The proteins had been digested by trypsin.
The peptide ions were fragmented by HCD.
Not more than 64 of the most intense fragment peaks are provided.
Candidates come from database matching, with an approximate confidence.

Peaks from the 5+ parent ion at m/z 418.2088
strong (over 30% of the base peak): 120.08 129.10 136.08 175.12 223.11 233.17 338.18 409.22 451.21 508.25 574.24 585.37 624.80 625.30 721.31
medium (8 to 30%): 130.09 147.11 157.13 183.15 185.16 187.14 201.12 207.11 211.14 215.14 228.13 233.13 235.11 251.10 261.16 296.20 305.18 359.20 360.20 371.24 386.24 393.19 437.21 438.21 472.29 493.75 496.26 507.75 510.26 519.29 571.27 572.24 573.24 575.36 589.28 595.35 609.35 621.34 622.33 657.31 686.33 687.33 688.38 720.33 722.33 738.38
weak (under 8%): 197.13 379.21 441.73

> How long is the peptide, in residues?
Length: 17 residues.

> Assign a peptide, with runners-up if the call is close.
* RHEM(ox)PPHIYAITDTAYR (98%)

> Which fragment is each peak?
mz,ion
625.30,y5
624.80,b10^2
136.08,imm Y
175.12,y1
451.21,b7^2
338.18,y2
409.22,y3
589.28,b9^2
507.75,b8^2
393.19,b9^3

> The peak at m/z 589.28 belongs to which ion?
m/z 589.28 = b9^2; the first 9 residues (RHEMPPHIY), charge 2+.

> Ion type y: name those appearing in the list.
y1, y2, y3 and y5.

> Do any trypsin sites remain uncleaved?
1 missed: after R1.